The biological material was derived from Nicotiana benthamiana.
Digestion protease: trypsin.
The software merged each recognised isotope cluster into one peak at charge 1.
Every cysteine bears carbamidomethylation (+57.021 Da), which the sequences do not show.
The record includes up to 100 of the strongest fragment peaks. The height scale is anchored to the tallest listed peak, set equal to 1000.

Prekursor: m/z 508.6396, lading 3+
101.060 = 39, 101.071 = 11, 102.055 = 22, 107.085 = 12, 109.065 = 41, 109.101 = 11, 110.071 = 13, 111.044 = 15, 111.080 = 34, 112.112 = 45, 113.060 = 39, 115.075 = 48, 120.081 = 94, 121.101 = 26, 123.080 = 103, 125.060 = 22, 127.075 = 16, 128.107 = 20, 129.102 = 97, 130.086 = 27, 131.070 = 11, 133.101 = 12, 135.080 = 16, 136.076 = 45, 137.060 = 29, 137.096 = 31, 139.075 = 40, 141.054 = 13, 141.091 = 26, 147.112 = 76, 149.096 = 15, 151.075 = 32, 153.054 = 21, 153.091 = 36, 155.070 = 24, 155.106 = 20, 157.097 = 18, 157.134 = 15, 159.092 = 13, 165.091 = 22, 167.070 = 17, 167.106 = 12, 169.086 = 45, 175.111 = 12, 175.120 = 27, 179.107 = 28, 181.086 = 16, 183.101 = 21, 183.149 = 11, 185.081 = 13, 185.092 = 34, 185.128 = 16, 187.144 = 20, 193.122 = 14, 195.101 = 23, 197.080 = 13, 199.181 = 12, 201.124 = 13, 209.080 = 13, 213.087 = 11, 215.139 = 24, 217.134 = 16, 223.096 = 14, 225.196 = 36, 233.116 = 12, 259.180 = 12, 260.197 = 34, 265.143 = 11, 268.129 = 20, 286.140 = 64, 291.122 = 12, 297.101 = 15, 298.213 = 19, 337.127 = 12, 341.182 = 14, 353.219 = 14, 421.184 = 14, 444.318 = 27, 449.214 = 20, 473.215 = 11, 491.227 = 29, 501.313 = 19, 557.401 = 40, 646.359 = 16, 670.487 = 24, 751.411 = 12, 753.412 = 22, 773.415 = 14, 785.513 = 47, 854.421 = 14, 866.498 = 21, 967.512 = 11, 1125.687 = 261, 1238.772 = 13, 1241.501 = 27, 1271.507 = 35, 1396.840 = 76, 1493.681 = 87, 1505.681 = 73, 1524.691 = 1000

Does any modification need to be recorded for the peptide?
Yes. The peptide carries the following: an acetaldehyde adduct on the N-terminus.

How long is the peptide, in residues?
Length: 14 residues.

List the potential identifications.
[Delta:H(2)C(2)]-TGTIPDKDILALIK 0.85

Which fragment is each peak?
y1-H2O = 129.10, y1-NH3 = 130.09, y1 = 147.11, a2 = 157.10, b2 = 185.09, y3 2+ = 187.14, y2 = 260.20, b3-H2O = 268.13, b3 = 286.14, internal-ILA = 298.21, internal-PDK = 341.18, y4 = 444.32, y5 = 557.40, y6 = 670.49, y7 = 785.51, b8 = 854.42, b9 = 967.51, y10 = 1125.69, y11 = 1238.77, y13 = 1396.84

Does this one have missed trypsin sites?
No cut occurred after K7, so the count is 1.

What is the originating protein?
S-adenosylmethionine synthase 2 (SAMS2, Q6SYB9, Nicotiana tabacum), residues 325 to 338 (other genes whose proteins hold it: 9).

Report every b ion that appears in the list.
b2, b3, b8 and b9.